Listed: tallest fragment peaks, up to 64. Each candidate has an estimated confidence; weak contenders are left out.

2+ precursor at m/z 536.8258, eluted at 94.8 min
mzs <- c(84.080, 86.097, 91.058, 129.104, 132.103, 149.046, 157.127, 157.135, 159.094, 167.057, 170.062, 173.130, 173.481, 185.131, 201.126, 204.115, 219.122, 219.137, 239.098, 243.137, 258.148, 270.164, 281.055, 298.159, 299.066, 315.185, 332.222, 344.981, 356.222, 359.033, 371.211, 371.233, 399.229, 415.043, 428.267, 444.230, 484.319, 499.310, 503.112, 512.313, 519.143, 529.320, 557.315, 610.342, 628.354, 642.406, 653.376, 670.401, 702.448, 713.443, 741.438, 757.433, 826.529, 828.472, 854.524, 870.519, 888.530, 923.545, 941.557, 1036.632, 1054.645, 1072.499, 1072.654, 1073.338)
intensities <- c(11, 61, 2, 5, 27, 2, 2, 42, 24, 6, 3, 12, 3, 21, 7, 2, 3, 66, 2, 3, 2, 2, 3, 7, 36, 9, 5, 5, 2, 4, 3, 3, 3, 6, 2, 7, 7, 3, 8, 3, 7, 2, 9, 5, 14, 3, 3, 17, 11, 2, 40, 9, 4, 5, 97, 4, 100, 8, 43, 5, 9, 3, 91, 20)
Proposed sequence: AIWKELISL
Confidence: near certain, 99%
PTMs: none | Elemental formula: C52H85N11O13 | Protein match: Telomere-associated protein RIF1 (RIF1, Q5UIP0) | Taxon: Homo sapiens | Observed mass: 1071.637 Da
Assignments:
y7+	888.530
b7+	854.524
precursor+	1072.654
y2+	219.137
Imm-L/I	86.097
b8+	941.557
a2+	157.135
b6+	741.438
y1+	132.103
Imm-W	159.094
b2+	185.131
b5+	628.354
y6+	702.448
internal IWKE	557.315
internal WK	315.185
b8-H2O+	923.545
y2-H2O+	201.126
internal WKE	444.230
internal KELI	484.319
b5-H2O+	610.342
y3+	332.222
a7+	826.529
y7-H2O+	870.519
internal EL	243.137
internal KEL	371.233
b3+	371.211
b4+	499.310
a6+	713.443
internal ELI	356.222
internal KE	258.148

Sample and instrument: The sample was sourced from Homo sapiens. Experimental condition: run type: fraction series; strain: SK-N-MC expressing HLA-A*02:01; material: cells; health: Ewing sarcoma; treatment: untreated; extract: HLA class I peptides (bb7.2 immunoprecipitation); fraction: 3. The experiment did not involve protease digestion of the sample. Source instrument: Orbitrap Fusion.